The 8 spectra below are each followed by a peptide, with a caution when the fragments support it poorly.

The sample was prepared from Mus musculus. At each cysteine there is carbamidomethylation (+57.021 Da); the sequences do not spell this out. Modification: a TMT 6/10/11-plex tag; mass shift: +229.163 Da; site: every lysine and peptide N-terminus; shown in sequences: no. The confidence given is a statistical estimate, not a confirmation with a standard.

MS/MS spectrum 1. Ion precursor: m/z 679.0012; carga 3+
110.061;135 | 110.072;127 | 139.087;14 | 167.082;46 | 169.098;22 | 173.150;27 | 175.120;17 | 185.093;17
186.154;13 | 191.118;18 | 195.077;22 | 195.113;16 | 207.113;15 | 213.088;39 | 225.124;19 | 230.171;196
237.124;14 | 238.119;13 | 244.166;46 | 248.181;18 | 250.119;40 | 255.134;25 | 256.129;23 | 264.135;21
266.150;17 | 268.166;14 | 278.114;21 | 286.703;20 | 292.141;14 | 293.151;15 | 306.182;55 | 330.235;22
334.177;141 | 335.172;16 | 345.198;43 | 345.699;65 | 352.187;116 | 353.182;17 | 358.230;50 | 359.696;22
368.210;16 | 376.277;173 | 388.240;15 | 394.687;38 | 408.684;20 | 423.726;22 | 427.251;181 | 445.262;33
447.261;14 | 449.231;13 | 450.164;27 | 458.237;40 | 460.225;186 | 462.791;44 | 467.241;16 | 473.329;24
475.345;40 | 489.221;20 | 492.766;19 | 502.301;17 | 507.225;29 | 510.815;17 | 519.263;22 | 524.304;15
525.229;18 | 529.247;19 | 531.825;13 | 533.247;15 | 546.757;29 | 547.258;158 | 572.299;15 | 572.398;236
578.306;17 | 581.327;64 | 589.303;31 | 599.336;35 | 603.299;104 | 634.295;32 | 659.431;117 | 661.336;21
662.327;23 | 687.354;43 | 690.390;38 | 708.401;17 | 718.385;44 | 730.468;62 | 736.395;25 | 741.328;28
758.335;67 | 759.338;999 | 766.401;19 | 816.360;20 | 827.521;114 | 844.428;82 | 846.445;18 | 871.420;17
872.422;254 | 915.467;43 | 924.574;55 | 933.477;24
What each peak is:
mz,ion
110.072,H immonium
230.171,tag ion
238.119,PAS-H2O internal
256.129,PAS internal
266.150,PPA internal
286.703,y3++
292.141,PGH internal
330.235,a1
353.182,PPAS internal
358.230,b1
359.696,b5-H3PO4++
376.277,y1
408.684,b5++
423.726,b6-H3PO4++
427.251,b2-H3PO4
462.791,y7++
475.345,y2
524.304,b3-H3PO4
525.229,b2
572.398,y3
581.327,b4-H3PO4
659.431,y4
718.385,b5-H3PO4
730.468,y5
816.360,b5
827.521,y6
846.445,b6-H3PO4
924.574,y7
Best candidate: QS[Phospho]PGHQS[Phospho]PPASPVK, very strong, 99%
Error: +3.7 ppm
Share of listed intensity explained: 32%
Taxon: Mus musculus
Measured neutral mass: 2033.982 Da

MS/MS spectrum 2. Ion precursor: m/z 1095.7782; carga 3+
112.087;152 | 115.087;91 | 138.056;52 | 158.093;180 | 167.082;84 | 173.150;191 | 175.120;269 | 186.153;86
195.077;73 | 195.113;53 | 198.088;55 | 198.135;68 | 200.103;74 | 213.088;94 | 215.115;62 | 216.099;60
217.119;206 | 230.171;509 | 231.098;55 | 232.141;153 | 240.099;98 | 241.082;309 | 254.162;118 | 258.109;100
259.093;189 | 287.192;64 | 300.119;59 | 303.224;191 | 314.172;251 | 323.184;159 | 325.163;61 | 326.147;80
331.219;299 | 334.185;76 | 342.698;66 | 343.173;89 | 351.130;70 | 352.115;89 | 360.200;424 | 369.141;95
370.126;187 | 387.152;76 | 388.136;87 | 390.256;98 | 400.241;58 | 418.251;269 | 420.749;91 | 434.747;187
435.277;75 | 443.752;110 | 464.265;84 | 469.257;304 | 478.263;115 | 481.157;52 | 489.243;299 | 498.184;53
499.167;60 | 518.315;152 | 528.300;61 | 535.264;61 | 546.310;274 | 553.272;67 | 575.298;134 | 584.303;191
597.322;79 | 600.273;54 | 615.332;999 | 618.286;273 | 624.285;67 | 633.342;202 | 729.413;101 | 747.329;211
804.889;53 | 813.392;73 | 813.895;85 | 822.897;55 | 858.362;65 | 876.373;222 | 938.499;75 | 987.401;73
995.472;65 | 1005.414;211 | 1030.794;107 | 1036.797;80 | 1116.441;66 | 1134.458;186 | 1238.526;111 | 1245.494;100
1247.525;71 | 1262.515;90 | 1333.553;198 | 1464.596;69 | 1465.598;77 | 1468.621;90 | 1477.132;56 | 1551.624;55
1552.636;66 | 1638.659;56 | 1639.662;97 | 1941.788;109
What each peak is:
mz,ion
112.087,R-NH3 immonium
158.093,y1-NH3
175.120,y1
198.088,SQ-H2O internal
200.103,AQ internal
213.088,PD internal
215.115,y2-NH3
216.099,SQ internal
230.171,tag ion
231.098,EE-CO internal
232.141,y2
240.099,QE-H2O internal
241.082,EE-H2O internal
254.162,PR internal
258.109,QE internal
259.093,EE internal
303.224,a1
331.219,b1
343.173,y3-NH3
360.200,y3
369.141,QEE-H2O internal
370.126,EEE-H2O internal
387.152,QEE internal
388.136,EEE internal
390.256,a2
400.241,b2-H2O
418.251,b2
434.747,b6-H2O++
443.752,b6++
469.257,QSPR internal
478.263,b7-H3PO4++
489.243,y4
518.315,a3
528.300,b3-H2O
546.310,b3
584.303,b9-H3PO4++
600.273,y5-H2O
615.332,b4-H2O
618.286,y5
624.285,b9-H2O++
633.342,b4
747.329,y6
858.362,y7-H2O
876.373,y7
987.401,y8-H2O
1005.414,y8
1116.441,y9-H2O
1134.458,y9
1245.494,y10-NH3
1262.515,y10
1333.553,y11
1464.596,y12
1465.598,y12 isotope
1551.624,y13
1552.636,y13 isotope
1638.659,y14
1639.662,y14 isotope
Best candidate: TSQSPRS[Phospho]PDS[Phospho]SQSSMAQEEEEEEQGR, very weak, 35%; or TSQSPRS[Phospho]PDSS[Phospho]QSSMAQEEEEEEQGR, very weak, 30%; or TSQS[Phospho]PRSPDS[Phospho]SQSSMAQEEEEEEQGR, very weak, 10%; or TSQS[Phospho]PRS[Phospho]PDSSQSSMAQEEEEEEQGR, very weak, 5%; or anything else, very weak, 20%
Positional isomers that this scan does not fully resolve.
Measured neutral mass: 3284.313 Da

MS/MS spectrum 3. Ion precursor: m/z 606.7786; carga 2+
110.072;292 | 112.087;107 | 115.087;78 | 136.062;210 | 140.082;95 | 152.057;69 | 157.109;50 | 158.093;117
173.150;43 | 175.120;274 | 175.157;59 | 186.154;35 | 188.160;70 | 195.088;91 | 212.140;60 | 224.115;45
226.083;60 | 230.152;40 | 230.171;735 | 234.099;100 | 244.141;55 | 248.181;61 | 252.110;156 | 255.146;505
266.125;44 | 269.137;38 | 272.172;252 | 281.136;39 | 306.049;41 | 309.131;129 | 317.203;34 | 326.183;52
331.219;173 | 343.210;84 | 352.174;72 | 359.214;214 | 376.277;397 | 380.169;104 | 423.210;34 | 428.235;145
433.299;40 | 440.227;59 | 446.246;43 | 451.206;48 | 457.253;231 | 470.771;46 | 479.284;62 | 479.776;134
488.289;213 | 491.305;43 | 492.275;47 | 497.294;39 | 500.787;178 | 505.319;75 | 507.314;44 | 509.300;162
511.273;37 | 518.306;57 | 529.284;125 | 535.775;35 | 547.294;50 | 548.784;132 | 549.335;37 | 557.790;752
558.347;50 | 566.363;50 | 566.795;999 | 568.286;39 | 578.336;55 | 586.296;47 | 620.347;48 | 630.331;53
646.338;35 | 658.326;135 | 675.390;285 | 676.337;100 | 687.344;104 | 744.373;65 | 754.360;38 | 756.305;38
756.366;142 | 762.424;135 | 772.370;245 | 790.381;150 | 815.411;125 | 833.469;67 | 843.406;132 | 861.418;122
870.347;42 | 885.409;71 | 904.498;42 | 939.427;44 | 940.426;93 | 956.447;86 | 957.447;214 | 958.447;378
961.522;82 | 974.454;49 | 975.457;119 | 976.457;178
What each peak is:
mz,ion
112.087,R-NH3 immonium
157.109,y1-H2O
158.093,y1-NH3
175.120,y1
230.171,tag ion
255.146,y2-NH3
272.172,y2
326.183,y3-NH3
331.219,a1
343.210,y3
359.214,b1
428.235,b2-H3PO4
440.227,y4-NH3
457.253,y4
529.284,b3-H3PO4
557.790,prec-H3PO4++
568.286,y5-H2O
586.296,y5
658.326,b4-H3PO4
687.344,y6
756.305,b4
756.366,y7-H3PO4
772.370,b5-H3PO4
843.406,b6-H3PO4
870.347,b5
Best candidate: ES[Phospho]TENAPR, moderate, 70%; or EST[Phospho]ENAPR, very weak, 25%
Positional isomers that this scan does not fully resolve.
Taxon: Mus musculus
Measured neutral mass: 1211.543 Da

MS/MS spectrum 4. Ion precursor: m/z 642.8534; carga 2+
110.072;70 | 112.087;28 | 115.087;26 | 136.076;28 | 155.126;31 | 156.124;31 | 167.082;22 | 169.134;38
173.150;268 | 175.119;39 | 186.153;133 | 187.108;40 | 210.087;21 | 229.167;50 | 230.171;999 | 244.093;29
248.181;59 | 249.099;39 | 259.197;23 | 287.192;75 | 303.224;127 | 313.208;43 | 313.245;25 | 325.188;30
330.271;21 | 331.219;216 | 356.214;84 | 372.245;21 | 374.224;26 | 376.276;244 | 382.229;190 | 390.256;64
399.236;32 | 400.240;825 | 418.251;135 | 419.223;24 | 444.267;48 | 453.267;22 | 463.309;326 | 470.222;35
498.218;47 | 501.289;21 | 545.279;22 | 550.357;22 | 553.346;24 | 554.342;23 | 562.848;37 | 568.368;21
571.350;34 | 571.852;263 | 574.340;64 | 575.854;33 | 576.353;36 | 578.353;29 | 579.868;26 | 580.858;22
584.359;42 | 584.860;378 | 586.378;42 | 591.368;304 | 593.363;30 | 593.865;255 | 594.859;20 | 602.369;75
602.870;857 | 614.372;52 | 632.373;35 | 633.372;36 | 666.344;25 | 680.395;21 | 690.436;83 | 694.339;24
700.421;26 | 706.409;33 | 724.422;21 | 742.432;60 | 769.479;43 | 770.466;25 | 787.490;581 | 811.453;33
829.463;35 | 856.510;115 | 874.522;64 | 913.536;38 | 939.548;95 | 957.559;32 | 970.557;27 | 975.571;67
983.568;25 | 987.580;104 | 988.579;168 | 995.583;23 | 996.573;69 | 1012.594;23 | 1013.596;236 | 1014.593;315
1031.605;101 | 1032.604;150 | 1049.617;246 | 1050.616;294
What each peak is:
mz,ion
230.171,tag ion
303.224,a1
325.188,PVQ internal
331.219,b1
376.276,y1
400.240,b2-H3PO4
463.309,y2
470.222,a2
498.218,b2
574.340,y3-NH3
591.368,y3
593.865,prec-H3PO4++
666.344,a4
690.436,y4
694.339,b4
724.422,b5-H3PO4
769.479,y5-H2O
770.466,y5-NH3
787.490,y5
811.453,b6-H3PO4
856.510,y6-H3PO4
Best candidate: TS[Phospho]PVQSK, very strong, 98%
Error: +2.4 ppm
Share of listed intensity explained: 42%
Taxon: Mus musculus
Measured neutral mass: 1283.692 Da

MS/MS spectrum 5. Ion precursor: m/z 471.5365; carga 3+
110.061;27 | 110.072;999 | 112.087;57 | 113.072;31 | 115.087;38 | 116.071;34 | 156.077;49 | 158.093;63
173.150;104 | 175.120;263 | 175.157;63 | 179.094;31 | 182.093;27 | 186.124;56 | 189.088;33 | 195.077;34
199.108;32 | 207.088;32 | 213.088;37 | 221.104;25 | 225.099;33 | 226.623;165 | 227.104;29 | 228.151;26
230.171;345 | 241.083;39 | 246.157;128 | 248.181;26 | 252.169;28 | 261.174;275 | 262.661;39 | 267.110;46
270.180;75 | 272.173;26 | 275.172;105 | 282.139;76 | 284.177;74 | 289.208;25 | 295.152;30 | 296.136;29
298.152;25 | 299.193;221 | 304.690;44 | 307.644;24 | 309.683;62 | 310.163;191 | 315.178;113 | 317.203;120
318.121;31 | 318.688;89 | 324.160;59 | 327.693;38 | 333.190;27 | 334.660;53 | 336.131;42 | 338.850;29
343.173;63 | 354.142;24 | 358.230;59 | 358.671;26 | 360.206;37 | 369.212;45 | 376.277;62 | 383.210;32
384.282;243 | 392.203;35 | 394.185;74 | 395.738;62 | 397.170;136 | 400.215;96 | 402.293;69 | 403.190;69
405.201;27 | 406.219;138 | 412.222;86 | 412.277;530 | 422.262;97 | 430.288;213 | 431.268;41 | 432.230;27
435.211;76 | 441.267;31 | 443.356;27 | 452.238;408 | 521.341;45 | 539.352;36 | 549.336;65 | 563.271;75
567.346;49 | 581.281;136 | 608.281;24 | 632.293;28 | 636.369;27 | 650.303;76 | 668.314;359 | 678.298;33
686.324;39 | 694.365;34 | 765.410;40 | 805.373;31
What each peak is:
mz,ion
110.072,H immonium
112.087,R-NH3 immonium
158.093,y1-NH3
175.120,y1
207.088,HS-H2O internal
225.099,HS internal
226.623,y4-H3PO4++
230.171,tag ion
246.157,y2
267.110,EH internal
275.172,b3-H3PO4++
315.178,y3-H3PO4
318.688,b4-H3PO4++
324.160,b3++
334.660,y6-H3PO4++
336.131,HSE-H2O internal
354.142,HSE internal
358.671,b4-H2O++
383.210,b5-H3PO4++
397.170,b1
403.190,y7-H3PO4++
412.277,b2-H3PO4
452.238,y4-H3PO4
549.336,b3-H3PO4
581.281,y5-H3PO4
636.369,b4-H3PO4
668.314,y6-H3PO4
765.410,b5-H3PO4
805.373,y7-H3PO4
Best candidate: S[Phospho]IHSEHS[Phospho]AR, very strong, 99%
Error: +1.9 ppm
Share of listed intensity explained: 51%
Taxon: Mus musculus
Measured neutral mass: 1411.588 Da

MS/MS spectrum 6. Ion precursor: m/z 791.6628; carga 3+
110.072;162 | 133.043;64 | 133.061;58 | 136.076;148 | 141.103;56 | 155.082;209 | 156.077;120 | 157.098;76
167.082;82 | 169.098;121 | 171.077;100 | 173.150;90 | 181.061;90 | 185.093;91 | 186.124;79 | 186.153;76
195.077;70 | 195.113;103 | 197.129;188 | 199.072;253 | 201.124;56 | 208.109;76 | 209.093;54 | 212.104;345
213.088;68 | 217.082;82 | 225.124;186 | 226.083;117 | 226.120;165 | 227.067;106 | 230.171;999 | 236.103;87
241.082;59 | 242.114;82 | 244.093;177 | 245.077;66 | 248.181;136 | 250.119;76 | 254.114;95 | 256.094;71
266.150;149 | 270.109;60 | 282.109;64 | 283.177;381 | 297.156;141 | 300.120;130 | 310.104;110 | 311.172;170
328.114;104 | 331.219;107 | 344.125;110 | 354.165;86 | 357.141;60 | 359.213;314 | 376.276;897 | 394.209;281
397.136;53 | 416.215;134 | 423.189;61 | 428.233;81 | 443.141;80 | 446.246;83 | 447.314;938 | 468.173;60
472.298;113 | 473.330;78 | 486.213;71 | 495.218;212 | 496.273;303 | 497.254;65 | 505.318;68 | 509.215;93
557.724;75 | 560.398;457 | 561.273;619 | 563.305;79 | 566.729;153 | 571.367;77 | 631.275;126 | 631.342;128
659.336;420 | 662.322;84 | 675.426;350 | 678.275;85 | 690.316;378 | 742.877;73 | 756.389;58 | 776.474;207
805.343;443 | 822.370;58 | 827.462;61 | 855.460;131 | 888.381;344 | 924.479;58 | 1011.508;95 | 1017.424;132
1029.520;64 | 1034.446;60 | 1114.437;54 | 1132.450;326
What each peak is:
mz,ion
230.171,tag ion
331.219,a1
359.213,b1
376.276,y1
428.233,b2-H2O
446.246,b2
447.314,y2
560.398,y3
561.273,b3
662.322,a4
675.426,y4
690.316,b4
776.474,y5
805.343,b5
888.381,b6-H3PO4
1017.424,b7-H3PO4
1132.450,b8-H3PO4
Best candidate: ESDEDT[Phospho]EDAS[Phospho]ETDLAK, very strong, 98%
Error: +2.8 ppm
Share of listed intensity explained: 42%
Taxon: Mus musculus
Measured neutral mass: 2371.967 Da

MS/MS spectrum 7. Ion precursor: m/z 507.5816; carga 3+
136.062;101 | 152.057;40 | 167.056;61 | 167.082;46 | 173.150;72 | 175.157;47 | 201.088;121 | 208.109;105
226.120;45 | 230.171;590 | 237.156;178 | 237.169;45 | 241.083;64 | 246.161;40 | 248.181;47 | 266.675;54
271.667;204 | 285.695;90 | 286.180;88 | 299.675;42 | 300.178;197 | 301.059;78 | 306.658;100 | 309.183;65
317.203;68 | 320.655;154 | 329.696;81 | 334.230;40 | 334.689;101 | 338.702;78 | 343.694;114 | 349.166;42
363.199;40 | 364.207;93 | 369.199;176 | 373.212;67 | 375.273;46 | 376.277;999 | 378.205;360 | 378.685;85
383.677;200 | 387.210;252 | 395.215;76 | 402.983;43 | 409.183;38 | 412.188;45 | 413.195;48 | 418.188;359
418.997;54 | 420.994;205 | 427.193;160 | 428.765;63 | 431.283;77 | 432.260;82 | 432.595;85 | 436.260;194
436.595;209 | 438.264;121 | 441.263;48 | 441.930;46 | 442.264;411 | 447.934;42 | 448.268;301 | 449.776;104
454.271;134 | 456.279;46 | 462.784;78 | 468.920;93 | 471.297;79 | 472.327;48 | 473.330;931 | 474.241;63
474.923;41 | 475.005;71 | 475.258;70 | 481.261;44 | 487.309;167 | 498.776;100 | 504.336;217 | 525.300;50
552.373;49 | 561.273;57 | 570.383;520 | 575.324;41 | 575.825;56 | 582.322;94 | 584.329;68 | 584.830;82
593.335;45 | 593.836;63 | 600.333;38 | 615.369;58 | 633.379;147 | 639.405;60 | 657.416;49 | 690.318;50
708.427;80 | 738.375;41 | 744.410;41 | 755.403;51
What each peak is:
mz,ion
230.171,tag ion
237.156,b2++
237.169,y2++
271.667,b3-H3PO4++
285.695,y3++
300.178,b4-H3PO4++
317.203,b1
320.655,b3++
343.694,b5-H3PO4++
349.166,b4++
376.277,y1
383.677,b5-H2O++
427.193,b6-H3PO4++
456.279,b2-NH3
473.330,y2
474.923,prec-H3PO4+++
475.258,prec-H3PO4+++ isotope
552.373,y3-H2O
570.383,y3
639.405,y4-H3PO4
Best candidate: SRS[Phospho]GSS[Phospho]PPK, weak, 50%; or SRS[Phospho]GS[Phospho]SPPK, weak, 45%
Positional isomers that this scan does not fully resolve.
Taxon: Mus musculus
Measured neutral mass: 1519.723 Da

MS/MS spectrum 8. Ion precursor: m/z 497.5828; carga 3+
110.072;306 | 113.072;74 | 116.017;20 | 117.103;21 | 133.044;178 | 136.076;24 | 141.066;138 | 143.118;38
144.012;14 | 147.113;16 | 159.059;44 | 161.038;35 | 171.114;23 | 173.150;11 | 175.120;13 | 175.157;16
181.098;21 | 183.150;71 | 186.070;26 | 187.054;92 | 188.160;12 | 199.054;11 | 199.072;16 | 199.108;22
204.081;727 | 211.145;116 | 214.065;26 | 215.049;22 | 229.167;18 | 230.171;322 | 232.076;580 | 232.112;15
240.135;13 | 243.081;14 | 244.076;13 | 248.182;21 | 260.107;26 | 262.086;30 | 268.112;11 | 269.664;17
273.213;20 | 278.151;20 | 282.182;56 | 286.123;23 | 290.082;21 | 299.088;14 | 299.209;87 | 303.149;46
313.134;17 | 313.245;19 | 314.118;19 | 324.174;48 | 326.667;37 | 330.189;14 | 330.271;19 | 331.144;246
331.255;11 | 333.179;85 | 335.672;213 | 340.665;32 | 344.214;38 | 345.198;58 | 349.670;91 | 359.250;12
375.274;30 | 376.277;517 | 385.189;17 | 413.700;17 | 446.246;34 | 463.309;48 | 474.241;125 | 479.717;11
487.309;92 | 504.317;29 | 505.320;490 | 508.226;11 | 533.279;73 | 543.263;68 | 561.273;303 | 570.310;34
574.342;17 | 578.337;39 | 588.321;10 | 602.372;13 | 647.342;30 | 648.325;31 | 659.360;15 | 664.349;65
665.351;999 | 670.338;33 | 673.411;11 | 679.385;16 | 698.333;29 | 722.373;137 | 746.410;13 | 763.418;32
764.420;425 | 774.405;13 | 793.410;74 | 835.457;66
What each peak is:
mz,ion
230.171,tag ion
345.198,y4-NH3++
359.250,y1-NH3
376.277,y1
487.309,y2-H2O
505.320,y2
698.333,b4
774.405,b6-H3PO4
793.410,y5
Best candidate: PFS[Phospho]GSSNEK, weak, 55%; or PFSGS[Phospho]SNEK, very weak, 25%; or PFSGSS[Phospho]NEK, very weak, 15%
Positional isomers that this scan does not fully resolve.
Measured neutral mass: 1489.727 Da